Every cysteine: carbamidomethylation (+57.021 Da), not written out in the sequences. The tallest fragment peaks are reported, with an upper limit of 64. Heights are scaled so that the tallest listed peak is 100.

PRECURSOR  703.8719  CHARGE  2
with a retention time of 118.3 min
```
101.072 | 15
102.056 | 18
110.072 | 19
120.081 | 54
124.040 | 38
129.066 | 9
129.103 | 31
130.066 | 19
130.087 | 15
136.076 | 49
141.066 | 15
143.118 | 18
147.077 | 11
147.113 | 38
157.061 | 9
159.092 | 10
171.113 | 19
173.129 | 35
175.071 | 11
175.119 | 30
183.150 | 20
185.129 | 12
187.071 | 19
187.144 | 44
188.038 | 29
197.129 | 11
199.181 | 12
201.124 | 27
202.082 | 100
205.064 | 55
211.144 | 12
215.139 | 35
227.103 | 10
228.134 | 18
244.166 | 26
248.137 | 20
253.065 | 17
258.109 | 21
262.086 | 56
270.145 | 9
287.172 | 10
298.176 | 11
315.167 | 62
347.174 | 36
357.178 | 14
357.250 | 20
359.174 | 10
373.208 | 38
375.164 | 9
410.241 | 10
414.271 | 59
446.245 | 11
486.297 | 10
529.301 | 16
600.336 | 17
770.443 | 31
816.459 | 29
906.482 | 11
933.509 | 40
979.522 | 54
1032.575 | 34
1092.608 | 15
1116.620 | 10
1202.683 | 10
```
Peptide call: GM(ox)GIVYGLADGPLK
Estimated probability: 0.99
Modifications: oxidation on M2 | Calculated monoisotopic mass: 1405.7275 Da | Precursor error: +1.2 ppm | Bonds covered: 10 of 13 | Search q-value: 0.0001 | Order not shown by the fragments: G1-M2, G7-L8, P12-L13
Ions assigned: 129.103 -> y1-H2O; 130.087 -> y1-NH3; 136.076 -> imm. Y; 141.066 -> b2-CH4SO; 147.113 -> y1; 205.064 -> b2; 262.086 -> b3; 357.178 -> int. GLAD; 357.250 -> y3; 410.241 -> b5-CH4SO; 414.271 -> y4; 529.301 -> y5; 600.336 -> y6; 770.443 -> y8; 933.509 -> y9; 1032.575 -> y10; 1202.683 -> y12

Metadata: The study covers Caenorhabditis elegans and Homo sapiens. The digest was prepared with trypsin. Run on Q Exactive HF, fragmented with HCD.